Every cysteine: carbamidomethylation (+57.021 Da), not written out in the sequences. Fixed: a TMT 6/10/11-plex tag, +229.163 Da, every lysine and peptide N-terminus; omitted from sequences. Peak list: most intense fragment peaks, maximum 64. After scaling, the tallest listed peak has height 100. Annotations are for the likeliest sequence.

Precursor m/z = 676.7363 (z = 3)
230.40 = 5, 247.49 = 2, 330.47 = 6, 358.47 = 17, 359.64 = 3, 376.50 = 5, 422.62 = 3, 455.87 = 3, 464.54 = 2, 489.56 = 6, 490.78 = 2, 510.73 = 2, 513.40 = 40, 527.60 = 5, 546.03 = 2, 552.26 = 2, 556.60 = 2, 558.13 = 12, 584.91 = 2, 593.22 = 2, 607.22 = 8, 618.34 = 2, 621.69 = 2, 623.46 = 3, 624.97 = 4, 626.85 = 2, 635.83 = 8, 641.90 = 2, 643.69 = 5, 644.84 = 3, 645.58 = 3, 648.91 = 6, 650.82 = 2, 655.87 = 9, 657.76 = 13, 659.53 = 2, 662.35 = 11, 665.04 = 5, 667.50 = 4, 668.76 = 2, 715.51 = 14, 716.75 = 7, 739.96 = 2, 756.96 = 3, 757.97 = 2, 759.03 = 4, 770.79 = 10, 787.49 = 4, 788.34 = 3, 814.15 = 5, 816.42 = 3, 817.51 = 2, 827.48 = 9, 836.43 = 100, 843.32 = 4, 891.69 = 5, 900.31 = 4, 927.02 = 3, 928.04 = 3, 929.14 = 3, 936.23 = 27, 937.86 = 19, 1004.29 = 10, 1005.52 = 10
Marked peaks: 376.50 y1 | 489.56 y2 | 715.51 y4 | 836.43 y11²⁺ | 558.13 y11³⁺ | 556.60 b6²⁺ | 607.22 b7²⁺ | 657.76 b8²⁺ | 770.79 b10²⁺ | 891.69 b4-H2O | 330.47 a1 | 358.47 b1 or y1-H2O
Putative peptide: QPPKDSTTPEIK
Conf.: 99%
Molecular formula: C82[13C]12H157N18[15N]3O27; Monoisotopic mass: 2027.1871 Da; Matched intensity: 42%; Backbone bonds with an ion: 6 of 11; Protein's organism: Homo sapiens; Order taken from the database: P2-S6, P9-E10

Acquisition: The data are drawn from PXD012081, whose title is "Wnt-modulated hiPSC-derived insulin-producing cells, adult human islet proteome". The origin of the sample is Homo sapiens. The peptides result from digestion with trypsin. Instrument: Orbitrap Fusion, CID. Low-resolution MS/MS; allow 0.5 m/z on fragment masses.